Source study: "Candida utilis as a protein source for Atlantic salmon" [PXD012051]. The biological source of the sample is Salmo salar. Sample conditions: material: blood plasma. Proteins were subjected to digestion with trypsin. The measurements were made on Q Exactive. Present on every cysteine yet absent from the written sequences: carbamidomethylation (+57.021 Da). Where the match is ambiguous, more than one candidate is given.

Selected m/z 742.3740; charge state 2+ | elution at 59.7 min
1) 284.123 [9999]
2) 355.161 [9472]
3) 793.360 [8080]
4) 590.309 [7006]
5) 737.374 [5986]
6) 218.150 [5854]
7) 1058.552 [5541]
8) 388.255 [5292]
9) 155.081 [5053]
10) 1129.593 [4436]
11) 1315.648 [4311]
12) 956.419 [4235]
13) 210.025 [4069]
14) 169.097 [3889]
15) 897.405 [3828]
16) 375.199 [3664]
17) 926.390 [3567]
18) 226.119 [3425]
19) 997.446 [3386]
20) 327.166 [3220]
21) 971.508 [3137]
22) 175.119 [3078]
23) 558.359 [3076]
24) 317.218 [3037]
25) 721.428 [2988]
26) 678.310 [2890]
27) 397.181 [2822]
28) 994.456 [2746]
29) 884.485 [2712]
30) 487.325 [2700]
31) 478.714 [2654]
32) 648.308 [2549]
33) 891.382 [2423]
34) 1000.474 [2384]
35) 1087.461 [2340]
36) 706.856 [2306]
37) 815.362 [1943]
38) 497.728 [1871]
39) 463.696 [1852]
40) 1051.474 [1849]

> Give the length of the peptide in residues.
Number of residues: 15.

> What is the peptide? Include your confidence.
APGEASSYYAVAVAK (0.99)

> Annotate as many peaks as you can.
int. PG	155.081
b2	169.097
y2	218.150
b3	226.119
int. PGE	284.123
y3	317.218
a4	327.166
b4	355.161
y4	388.255
y5	487.325
y6	558.359
y14^2+	706.856
y7	721.428
y8	884.485
b9	926.390
y10	1058.552
y11	1129.593
y13	1315.648

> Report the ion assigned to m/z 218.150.
m/z 218.150 is y2: the last 2 residues (AK), charge 1+.

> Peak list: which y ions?
y2, y3, y4, y5, y6, y7, y8, y10, y11, y13 and y14.

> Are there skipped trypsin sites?
It has none.